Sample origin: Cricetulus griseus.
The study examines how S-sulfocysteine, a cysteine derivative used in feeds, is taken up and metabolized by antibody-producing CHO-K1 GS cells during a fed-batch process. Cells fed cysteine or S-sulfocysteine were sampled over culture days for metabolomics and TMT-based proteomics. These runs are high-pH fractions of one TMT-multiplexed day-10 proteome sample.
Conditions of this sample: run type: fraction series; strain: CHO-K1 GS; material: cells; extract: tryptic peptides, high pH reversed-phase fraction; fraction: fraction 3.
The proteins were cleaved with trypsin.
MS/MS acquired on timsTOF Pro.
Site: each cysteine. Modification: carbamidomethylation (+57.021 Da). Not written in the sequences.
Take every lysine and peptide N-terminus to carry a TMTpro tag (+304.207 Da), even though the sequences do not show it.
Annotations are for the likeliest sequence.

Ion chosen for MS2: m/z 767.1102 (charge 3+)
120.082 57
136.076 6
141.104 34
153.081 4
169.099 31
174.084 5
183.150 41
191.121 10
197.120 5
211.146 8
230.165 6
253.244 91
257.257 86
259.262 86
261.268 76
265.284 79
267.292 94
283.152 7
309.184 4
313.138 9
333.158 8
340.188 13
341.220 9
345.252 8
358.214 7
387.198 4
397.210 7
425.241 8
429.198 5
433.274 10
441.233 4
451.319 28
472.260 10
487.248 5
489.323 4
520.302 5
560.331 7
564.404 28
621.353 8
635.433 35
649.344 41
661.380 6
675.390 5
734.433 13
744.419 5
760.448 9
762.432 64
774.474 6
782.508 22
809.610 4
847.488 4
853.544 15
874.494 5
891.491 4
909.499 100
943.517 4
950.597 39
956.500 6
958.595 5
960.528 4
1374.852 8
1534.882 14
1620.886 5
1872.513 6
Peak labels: y1+ = 451.319, y2+ = 564.404, y3+ = 635.433, y4+ = 782.508, y5+ = 853.544, y6+ = 950.597, b1+ = 433.274, b2+ = 520.302, b3+ = 649.344, b4+ = 762.432, b5+ = 909.499, y11-H2O++ = 760.448, b4-H2O+ = 744.419, b5-H2O+ = 891.491, a3+ = 621.353, a4+ = 734.433, int PLE = 340.188, int IFP = 358.214, int PLET = 441.233, immonium F = 120.082
Suggested sequence: QSEIFPLETPAFAIK 99%
PTMs: only the fixed ones | Cleavages seen: 11 of 14 | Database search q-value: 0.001 | Observed mass: 2298.309 Da | Termini: one end was not made by the enzyme